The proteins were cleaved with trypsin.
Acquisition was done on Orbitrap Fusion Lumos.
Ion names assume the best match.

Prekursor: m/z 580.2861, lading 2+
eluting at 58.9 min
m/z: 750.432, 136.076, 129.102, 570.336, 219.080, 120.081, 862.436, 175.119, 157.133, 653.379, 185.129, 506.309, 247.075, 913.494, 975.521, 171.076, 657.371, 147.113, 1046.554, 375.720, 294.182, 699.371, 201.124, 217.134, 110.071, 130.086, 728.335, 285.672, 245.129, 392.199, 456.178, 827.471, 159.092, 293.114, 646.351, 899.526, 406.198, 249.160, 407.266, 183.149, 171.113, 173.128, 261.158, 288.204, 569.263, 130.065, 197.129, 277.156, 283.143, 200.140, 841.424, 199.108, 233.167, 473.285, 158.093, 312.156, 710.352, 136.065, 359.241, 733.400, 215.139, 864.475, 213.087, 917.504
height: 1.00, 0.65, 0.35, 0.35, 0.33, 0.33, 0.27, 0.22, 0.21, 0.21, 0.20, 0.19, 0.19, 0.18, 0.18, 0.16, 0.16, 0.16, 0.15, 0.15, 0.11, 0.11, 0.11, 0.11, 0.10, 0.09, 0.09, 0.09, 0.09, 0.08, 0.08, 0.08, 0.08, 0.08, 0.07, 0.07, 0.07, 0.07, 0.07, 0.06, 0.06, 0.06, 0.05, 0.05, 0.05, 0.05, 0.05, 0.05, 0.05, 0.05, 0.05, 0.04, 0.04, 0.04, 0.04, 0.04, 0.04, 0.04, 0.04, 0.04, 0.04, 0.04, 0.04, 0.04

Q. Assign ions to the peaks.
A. Imm-F = 120.081, Imm-Y = 136.076, int IA-CO = 157.133, y1-NH3 = 158.093, y1 = 175.119, int IA = 185.129, int PF-CO = 217.134, a2 = 219.080, int FI-CO = 233.167, int PF = 245.129, b2 = 247.075, int FI = 261.158, y3 = 359.241, y6++ = 375.720, int PFF = 392.199, y4 = 506.309, y5 = 653.379, y6-NH3 = 733.400, y6 = 750.432, y7 = 913.494

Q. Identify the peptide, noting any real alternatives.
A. DMYPFFIAR
Confidence in the match: high

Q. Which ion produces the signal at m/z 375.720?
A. What appears at m/z 375.720 is y6++, namely the last 6 residues (PFFIAR), charge 2+.

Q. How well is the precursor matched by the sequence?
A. Compared with the calculated m/z (580.2839), the error amounts to +3.8 ppm.